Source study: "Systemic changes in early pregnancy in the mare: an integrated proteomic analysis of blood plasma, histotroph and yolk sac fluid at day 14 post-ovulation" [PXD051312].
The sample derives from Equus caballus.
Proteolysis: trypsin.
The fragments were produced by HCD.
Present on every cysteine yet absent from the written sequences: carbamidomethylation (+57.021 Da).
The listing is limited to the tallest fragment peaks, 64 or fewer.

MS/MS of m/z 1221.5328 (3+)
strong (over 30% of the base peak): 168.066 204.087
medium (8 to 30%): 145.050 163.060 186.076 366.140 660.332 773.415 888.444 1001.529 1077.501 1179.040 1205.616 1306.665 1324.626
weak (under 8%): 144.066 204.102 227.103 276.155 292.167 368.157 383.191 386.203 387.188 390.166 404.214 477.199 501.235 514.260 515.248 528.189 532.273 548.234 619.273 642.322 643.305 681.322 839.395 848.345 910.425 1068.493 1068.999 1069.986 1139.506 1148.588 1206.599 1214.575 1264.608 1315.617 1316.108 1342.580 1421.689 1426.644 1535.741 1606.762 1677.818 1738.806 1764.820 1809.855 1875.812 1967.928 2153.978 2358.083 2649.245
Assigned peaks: no ion series assigned
Ranking: unassigned